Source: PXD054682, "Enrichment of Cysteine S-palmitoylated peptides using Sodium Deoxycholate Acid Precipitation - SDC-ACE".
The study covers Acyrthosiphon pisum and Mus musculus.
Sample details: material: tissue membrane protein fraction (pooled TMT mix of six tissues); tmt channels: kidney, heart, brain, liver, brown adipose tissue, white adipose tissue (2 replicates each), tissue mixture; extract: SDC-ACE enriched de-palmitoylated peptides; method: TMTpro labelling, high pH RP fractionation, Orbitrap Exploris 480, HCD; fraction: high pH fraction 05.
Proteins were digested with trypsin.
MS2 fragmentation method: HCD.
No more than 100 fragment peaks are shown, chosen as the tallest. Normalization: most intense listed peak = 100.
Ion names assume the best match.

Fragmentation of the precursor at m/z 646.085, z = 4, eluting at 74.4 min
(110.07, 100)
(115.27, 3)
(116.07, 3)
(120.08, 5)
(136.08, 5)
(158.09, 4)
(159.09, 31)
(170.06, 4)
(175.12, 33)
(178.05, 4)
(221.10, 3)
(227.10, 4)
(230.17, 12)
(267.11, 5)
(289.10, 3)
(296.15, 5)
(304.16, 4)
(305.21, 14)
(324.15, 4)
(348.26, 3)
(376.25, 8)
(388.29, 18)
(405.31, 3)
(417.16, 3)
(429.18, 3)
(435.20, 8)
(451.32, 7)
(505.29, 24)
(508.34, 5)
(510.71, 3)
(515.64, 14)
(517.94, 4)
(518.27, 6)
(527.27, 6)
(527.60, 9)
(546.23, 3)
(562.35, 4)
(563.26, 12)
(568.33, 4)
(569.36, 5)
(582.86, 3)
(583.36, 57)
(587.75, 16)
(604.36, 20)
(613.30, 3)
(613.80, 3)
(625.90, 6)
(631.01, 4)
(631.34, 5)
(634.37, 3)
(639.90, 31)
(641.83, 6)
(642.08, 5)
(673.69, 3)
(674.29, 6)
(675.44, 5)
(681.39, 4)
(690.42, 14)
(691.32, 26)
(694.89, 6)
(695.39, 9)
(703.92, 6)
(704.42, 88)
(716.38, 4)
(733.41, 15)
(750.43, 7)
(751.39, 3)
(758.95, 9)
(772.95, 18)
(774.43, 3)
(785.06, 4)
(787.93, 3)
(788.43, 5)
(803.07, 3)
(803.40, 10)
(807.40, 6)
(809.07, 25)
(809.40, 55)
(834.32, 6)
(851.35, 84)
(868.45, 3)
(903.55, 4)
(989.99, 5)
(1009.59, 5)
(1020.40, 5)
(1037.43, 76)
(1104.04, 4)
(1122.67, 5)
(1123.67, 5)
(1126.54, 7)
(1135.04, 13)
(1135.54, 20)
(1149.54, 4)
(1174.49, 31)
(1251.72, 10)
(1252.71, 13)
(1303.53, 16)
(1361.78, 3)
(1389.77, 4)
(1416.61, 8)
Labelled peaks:
175.12 → y(1) +R
304.16 → y(2) +E
435.20 → y(3) +M
563.26 → y(4) +Q
691.32 → y(5) +Q
851.35 → y(6) +C[+57.0215]
1037.43 → y(7) +W
1174.49 → y(8) +H
587.75 → y(8)++
1303.53 → y(9) +E
1416.61 → y(10) +L
376.25 → b(1) +[+304.2071]-A
505.29 → b(2) +E
604.36 → b(3) +V
733.41 → b(4) +E
583.36 → b(5)++ +K[+304.2071]
639.90 → b(6)++ +L
704.42 → b(7)++ +E
772.95 → b(8)++ +H
515.64 → b(8)+++
631.01 → b(10)+++ +WC[+57.0215]
673.69 → b(11)+++ +Q
716.38 → b(12)+++ +Q
803.07 → b(14)+++ +ME
158.09 → y(1)-NH3
546.23 → y(4)-NH3
674.29 → y(5)-NH3
834.32 → y(6)-NH3
1020.40 → y(7)-NH3
510.71 → y(7)-NH3++
348.26 → a(1)
641.83 → precursor-NH3++++
267.11 → int EH
289.10 → int C[+57.0215]Q
296.15 → int HW-CO
324.15 → int HW
417.16 → int C[+57.0215]QQ
562.35 → int EK[+304.2071]
675.44 → int EK[+304.2071]L
110.07 → imm H
159.09 → imm W
305.21 → cleaved tag
631.34 → b(10)+++ isotope
642.08 → precursor-NH3++++ isotope
Ranking: {"[+304.2071]-AEVEK[+304.2071]LEHWC[+57.0215]QQMER": "99%"}
Calculated monoisotopic mass: 2580.3074 Da; Matched intensity: 67%; Cleavages seen: 14 of 14; Source protein: Disks large-associated protein 3 (Dlgap3, Q6PFD5); Residues: 802-816; Organism: Mus musculus; Residues whose order the peaks leave open: none